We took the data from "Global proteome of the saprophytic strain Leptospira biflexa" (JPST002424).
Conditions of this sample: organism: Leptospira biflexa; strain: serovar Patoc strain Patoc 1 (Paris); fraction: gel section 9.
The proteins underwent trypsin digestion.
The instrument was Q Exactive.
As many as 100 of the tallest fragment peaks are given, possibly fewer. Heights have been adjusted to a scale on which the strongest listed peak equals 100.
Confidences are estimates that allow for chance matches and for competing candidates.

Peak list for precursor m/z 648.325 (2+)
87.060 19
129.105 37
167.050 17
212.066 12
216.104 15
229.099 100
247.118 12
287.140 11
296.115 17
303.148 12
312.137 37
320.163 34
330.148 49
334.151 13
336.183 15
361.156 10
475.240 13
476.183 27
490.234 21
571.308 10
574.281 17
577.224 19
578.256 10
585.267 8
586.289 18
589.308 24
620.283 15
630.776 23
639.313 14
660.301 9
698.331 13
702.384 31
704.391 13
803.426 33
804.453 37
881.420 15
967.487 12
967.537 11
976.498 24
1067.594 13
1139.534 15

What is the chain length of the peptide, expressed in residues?
The peptide has 11 residues.

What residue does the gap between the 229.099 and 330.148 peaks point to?
The distance between the peaks is 101.049, which fits the residue mass of threonine (T), 101.048.

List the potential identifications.
1) NNTYTIVAEDR [secure]

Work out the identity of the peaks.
[(87.06, "a1"), (212.07, "b2-NH3"), (216.10, "int NT"), (229.10, "b2"), (312.14, "b3-H2O"), (330.15, "b3"), (475.24, "y8-NH3++"), (476.18, "b4-NH3"), (490.23, "y4"), (571.31, "y5-H2O"), (577.22, "b5-NH3"), (589.31, "y5"), (639.31, "parent-H2O++"), (702.38, "y6"), (803.43, "y7"), (1067.59, "y9")]

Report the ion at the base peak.
m/z 229.099 is identified as b2, representing the first 2 residues (NN), charge 1+.

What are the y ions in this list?
y4, y5, y6, y7 and y9.

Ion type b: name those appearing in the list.
b2 and b3.